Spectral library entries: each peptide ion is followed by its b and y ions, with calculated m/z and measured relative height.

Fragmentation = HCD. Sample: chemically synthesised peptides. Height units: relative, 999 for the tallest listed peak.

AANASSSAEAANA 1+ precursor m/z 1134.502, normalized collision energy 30
- 143.081[120] b2+
- 257.124[619] b3+
- 328.162[999] b4+
- 415.194[599] b5+
- 475.215[140] y5+
- 589.258[240] b7+
- 660.295[370] b8+
- 789.337[969] b9+
- 807.348[170] y9+
- 860.374[639] b10+
- 931.412[400] b11+

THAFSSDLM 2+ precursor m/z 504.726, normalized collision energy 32
- 150.058[899] y1+
- 229.113[30] b4++
- 239.114[460] b2+
- 263.142[170] y2+
- 310.151[470] b3+
- 457.219[220] b4+
- 544.251[110] b5+
- 631.283[50] b6+
- 746.310[999] b7+
- 859.394[130] b8+

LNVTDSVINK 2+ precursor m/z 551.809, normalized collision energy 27
- 147.113[30] y1+
- 228.134[999] b2+
- 261.156[160] y2+
- 327.203[170] b3+
- 374.240[110] y3+
- 428.250[40] b4+
- 438.245[30] y8++
- 473.308[30] y4+
- 495.267[30] y9++
- 560.340[140] y5+
- 630.309[10] b6+
- 675.367[400] y6+
- 729.378[30] b7+
- 776.415[889] y7+
- 875.483[689] y8+
- 989.526[200] y9+

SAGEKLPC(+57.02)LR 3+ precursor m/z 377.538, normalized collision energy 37
- 159.076[170] b2+
- 175.119[190] y1+
- 216.098[20] b3+
- 273.147[50] y4++
- 288.203[80] y2+
- 448.234[100] y3+
- 545.286[999] y4+
- 658.370[270] y5+
- 786.465[80] y6+

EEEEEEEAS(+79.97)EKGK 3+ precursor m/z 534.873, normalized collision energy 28
- 147.113[190] y1+
- 259.092[999] b2+
- 314.639[310] y5++
- 350.157[200] y6++
- 414.679[210] y7++
- 479.200[490] y8++
- 543.721[579] y9++
- 608.242[490] y10++
- 672.764[509] y11++

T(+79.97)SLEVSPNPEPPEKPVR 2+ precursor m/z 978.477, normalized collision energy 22
- 175.119[90] y1+
- 371.240[180] y3+
- 499.335[160] y4+
- 610.248[110] b5+
- 630.341[250] y11++
- 673.857[360] y12++
- 697.280[140] b6+
- 723.391[140] y13++
- 787.912[290] y14++
- 822.483[999] y7+
- 844.454[130] y15++
- 887.970[490] y16++
- 1048.579[190] y9+
- 1134.471[200] b10+
- 1259.674[559] y11+
- 1346.706[310] y12+

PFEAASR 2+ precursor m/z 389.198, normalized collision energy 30
- 175.119[90] y1+
- 245.128[220] b2+
- 262.151[30] y2+
- 333.188[70] y3+
- 374.171[50] b3+
- 404.225[390] y4+
- 445.208[10] b4+
- 516.245[30] b5+
- 533.268[899] y5+
- 680.336[999] y6+

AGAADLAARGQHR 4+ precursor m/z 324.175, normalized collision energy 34
- 129.066[619] b2+
- 175.119[819] y1+
- 200.103[230] b3+
- 271.140[40] b4+
- 312.178[100] y2+
- 327.183[50] y5++
- 362.702[410] y6++
- 386.167[60] b5+
- 389.211[30] y11+++
- 398.220[909] y7++
- 399.217[70] b9++
- 440.236[40] y3+
- 454.762[999] y8++
- 497.258[290] y4+
- 512.276[609] y9++
- 547.794[460] y10++
- 583.313[10] y11++

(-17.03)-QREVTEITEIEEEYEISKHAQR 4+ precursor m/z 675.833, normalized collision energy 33
- 175.119[110] y1+
- 299.153[20] b5++
- 303.178[60] y2+
- 363.704[20] y6++
- 374.215[150] y3+
- 420.246[40] y7++
- 470.740[130] b8++
- 484.767[60] y8++
- 496.251[100] b4+
- 511.274[300] y4+
- 566.299[170] y9++
- 597.299[120] b5+
- 630.820[130] y10++
- 639.369[100] y5+
- 695.341[310] y11++
- 726.342[999] b6+
- 759.863[500] y12++
- 816.405[340] y13++
- 839.426[390] b7+
- 880.926[190] y14++
- 931.450[180] y15++
- 940.473[100] b8+
- 968.527[160] y8+
- 1052.513[20] y17++
- 1069.516[320] b9+
- 1131.591[120] y9+
- 1182.600[50] b10+
- 1260.633[70] y10+
- 1389.676[40] y11+
- 1518.718[30] y12+

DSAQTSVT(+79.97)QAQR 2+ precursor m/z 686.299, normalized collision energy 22
- 175.119[310] y1+
- 203.066[50] b2+
- 274.103[90] b3+
- 303.178[290] y2+
- 374.215[290] y3+
- 402.162[380] b4+
- 485.721[40] y8++
- 502.273[150] y4+
- 503.210[420] b5+
- 549.751[360] y9++
- 590.242[110] b6+
- 683.287[619] y5+
- 689.310[130] b7+
- 782.356[270] y6+
- 869.388[769] y7+
- 970.435[999] y8+
- 998.383[50] b9+
- 1069.420[140] b10+
- 1098.494[40] y9+
- 1169.531[20] y10+
- 1197.478[120] b11+

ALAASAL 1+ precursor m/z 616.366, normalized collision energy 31
- 132.102[60] y1+
- 185.128[470] b2+
- 203.139[160] y2+
- 256.166[999] b3+
- 290.171[120] y3+
- 327.203[220] b4+
- 361.208[40] y4+
- 414.235[250] b5+
- 485.272[100] b6+

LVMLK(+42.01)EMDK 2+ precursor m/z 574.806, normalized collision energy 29
- 147.113[20] y1+
- 213.160[370] b2+
- 262.140[30] y2+
- 344.200[60] b3+
- 393.180[50] y3+
- 403.210[20] y6++
- 468.730[170] y7++
- 518.264[20] y8++
- 522.223[90] y4+
- 692.328[280] y5+
- 805.412[300] y6+
- 936.453[999] y7+
- 1035.521[100] y8+